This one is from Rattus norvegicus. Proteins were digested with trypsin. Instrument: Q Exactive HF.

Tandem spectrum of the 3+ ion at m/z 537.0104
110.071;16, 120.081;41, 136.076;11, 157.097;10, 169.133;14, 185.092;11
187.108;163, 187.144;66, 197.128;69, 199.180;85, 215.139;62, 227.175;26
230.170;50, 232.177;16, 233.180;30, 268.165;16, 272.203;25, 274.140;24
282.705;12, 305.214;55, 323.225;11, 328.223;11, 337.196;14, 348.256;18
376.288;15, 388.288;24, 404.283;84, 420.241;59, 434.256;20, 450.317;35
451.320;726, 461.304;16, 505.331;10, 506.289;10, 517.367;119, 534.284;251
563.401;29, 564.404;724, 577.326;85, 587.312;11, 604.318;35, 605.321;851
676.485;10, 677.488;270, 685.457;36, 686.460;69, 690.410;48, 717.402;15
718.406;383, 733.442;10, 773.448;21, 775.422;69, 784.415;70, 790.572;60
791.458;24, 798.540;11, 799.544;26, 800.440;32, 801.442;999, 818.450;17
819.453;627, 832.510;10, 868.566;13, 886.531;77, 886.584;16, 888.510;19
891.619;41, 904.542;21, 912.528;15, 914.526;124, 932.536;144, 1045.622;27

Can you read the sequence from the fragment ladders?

The precursor, m/z 537.0104 with charge state 3+, has neutral mass 1608.009 Da.

From a start of water plus a proton (19.018), the y ions read from the C-terminal end:
y1 451.320: +432.302 = K(+304.21)
y2 564.404: +113.084 = L/I
y3 677.488: +113.084 = L/I
y4 790.572: +113.084 = L/I
y5 891.619: +101.047 = T
From the last y ion to the whole peptide (MH+): 717.40 = unidentified residues

b series read N-terminus first; origin at a proton (1.007):
b1 420.241: +419.234 = D with the terminal +304.21
b2 534.284: +114.043 = N
b3 605.321: +71.037 = A
b4 718.406: +113.085 = L/I
b5 819.453: +101.047 = T
b6 932.536: +113.083 = L/I
b7 1045.622: +113.086 = L/I
What remains between the final b ion and the whole peptide (MH+, less water)? 545.38 = a gap that may be K(+304.21) + L/I (this step gives no order)

This spectrum was matched to [TMTpro]-DNALTLLIK[TMTpro], which has a computed mass of 1608.011 Da. Caveat: nothing in these steps tells L from I.

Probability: 99%
Annotated peaks:
801.442	b5-H2O
605.321	b3
451.320	y1
564.404	y2
819.453	b5
718.406	b4
677.488	y3
534.284	b2
932.536	b6
914.526	b6-H2O
199.180	internal LL-CO
577.326	a3
197.128	internal LT-H2O
187.144	internal LT-CO
215.139	internal LT
790.572	y4
420.241	b1
305.214	tag ion
690.410	a4
891.619	y5
1045.622	b7
227.175	internal LL
791.458	a5
904.542	a6
282.705	y2 2+
587.312	b3-H2O
328.223	internal LTL
506.289	a2